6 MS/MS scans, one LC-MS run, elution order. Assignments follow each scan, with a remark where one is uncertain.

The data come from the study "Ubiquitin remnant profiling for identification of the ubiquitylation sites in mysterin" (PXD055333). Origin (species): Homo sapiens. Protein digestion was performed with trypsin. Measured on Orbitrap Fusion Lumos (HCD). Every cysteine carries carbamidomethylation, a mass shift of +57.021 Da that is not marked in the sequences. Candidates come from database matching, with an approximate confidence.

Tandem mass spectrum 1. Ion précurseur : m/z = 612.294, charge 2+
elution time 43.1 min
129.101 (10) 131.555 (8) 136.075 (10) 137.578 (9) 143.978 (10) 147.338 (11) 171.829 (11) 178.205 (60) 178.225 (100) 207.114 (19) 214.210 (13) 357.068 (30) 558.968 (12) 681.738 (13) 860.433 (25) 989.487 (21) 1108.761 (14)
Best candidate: AYEWEK(+114.04)AGR
Estimated confidence: 90%
Other candidates: nothing close
Calculated mass: 1222.5731 Da; Intensity explained: 20%; Bond coverage: 2 of 8
Peak assignments: Y immonium (136.075), a2 (207.114), y6 (860.433), y7 (989.487)

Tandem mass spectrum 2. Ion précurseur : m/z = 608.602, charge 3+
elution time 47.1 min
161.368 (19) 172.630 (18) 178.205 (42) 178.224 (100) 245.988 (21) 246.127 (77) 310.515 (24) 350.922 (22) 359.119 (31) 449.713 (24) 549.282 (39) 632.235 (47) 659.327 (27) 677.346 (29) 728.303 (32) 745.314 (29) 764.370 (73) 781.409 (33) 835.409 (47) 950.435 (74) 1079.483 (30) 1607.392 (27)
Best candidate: CLDENLEDASQCK(+114.04)K
Estimated confidence: 95%
Other candidates: nothing close
Calculated mass: 1822.7826 Da; Intensity explained: 62%; Bond coverage: 7 of 13
Peak assignments: a2 (246.127), internal DEN (359.119), y3 (549.282), b5 (632.235), y4-H2O (659.327), y4 (677.346), b6-NH3 (728.303), b6 (745.314), y5 (764.370), y6 (835.409), y7 (950.435), y8 (1079.483)

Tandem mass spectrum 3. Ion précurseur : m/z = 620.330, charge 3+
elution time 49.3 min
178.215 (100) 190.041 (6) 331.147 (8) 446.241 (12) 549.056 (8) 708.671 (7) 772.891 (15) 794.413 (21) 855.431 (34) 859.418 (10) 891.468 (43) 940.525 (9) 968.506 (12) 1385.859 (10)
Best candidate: RIPSTDANLPSGGK(+114.04)GFK
Estimated confidence: 55%
Other candidates: nothing close
Peak assignments: y8²⁺ (446.241), y7 (794.413), b8 (855.431), y8 (891.468), a9 (940.525), b9 (968.506)

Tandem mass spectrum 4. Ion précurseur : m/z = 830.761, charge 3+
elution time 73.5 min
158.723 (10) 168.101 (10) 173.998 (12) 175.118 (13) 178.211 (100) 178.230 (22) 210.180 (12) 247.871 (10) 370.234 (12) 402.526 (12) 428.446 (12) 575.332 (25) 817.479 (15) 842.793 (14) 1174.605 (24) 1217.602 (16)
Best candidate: GLDKVM(+15.99)ETQAQVDELK(+114.04)GIMVR
Estimated confidence: 90%
Other candidates: nothing close
Calculated mass: 2489.2618 Da; Intensity explained: 29%; Bond coverage: 5 of 20
Peak assignments: y1 (175.118), y5 (575.332), y6 (817.479), y9 (1174.605), b11 (1217.602)

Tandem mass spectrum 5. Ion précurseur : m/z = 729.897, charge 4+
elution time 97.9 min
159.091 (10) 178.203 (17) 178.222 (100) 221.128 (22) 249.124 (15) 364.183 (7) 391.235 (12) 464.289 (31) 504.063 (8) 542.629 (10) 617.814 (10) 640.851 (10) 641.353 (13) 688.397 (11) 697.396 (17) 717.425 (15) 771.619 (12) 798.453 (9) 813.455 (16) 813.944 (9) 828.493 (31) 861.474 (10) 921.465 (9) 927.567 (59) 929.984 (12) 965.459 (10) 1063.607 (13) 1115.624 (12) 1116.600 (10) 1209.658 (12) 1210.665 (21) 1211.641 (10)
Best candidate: EK(+114.04)AASVRPVLDIYSASGMPLASLLWK
Estimated confidence: 60%
Other candidates: nothing close
Peak assignments: W immonium (159.091), b4-NH3²⁺ (249.124), internal IYS (364.183), y8²⁺ (464.289), b11²⁺ (640.851), b11²⁺ isotope (641.353), b12-H2O²⁺ (688.397), b12²⁺ (697.396), y6 (717.425), b14-NH3²⁺ (813.944), b17-NH3²⁺ (921.465), y8 (927.567), b17²⁺ (929.984), y10 (1115.624)

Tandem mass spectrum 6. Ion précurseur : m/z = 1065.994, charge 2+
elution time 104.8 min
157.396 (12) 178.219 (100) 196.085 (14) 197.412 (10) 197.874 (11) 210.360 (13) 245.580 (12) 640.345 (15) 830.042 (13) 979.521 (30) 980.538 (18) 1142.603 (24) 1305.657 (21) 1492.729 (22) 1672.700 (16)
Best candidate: FGCFQWYYPELAFQFK
Estimated confidence: 90%
Other candidates: nothing close
Calculated mass: 2129.9710 Da; Intensity explained: 27%; Bond coverage: 4 of 15
Peak assignments: y5 (640.345), y8 (979.521), y9 (1142.603), y10 (1305.657)